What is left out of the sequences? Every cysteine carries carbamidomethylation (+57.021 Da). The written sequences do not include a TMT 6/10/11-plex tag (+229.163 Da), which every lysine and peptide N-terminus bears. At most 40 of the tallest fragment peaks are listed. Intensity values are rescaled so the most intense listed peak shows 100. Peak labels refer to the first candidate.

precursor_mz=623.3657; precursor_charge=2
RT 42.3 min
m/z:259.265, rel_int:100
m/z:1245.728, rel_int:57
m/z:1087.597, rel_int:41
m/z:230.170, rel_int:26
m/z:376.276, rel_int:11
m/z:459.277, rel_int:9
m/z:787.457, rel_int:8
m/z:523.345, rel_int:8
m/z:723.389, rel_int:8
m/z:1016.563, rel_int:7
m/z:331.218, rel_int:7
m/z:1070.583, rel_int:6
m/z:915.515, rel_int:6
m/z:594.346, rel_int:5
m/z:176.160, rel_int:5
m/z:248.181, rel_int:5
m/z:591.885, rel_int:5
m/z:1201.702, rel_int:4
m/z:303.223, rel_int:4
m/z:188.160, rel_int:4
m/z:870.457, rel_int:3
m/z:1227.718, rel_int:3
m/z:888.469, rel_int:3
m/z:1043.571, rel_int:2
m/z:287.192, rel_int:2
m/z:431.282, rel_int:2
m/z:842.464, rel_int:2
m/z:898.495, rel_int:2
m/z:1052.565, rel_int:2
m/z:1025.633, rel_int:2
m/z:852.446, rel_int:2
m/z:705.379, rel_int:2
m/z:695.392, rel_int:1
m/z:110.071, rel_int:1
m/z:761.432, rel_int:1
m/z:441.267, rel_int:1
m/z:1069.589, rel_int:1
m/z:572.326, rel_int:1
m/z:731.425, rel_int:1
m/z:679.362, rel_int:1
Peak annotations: 376.276 -> y1 +K; 787.457 -> y5; 915.515 -> y6 +Q; 331.218 -> b1 +T; 459.277 -> b2 +Q; 870.457 -> b6; 898.495 -> y6-NH3; 441.267 -> b2-H2O; 852.446 -> b6-H2O; 303.223 -> a1; 431.282 -> a2; 842.464 -> a6; 1245.728 -> prec; 230.170 -> cleaved tag
Candidates: {"TQNEAPK": "90%"}
Modifications: only the fixed ones | Formula: C48[13C]8H94N12[15N]2O17 | Explained intensity: 39% | Bond coverage: 3 of 6 | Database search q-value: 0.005 | Source protein: Quinol oxidase subunit 2 (qoxA, P34957) | Protein positions: 241-247 | Organism: Bacillus subtilis

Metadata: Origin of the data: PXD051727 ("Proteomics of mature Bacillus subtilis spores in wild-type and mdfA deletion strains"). The sample under study is from Bacillus subtilis PY79. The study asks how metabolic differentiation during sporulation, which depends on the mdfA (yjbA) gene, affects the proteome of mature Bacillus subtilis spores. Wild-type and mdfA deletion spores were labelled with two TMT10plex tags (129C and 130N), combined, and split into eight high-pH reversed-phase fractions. Experimental condition: strain: PY79; material: mature spores; extract: high pH reversed-phase peptide fraction; fraction: 6. Proteins were digested with trypsin. Recorded on Orbitrap Fusion.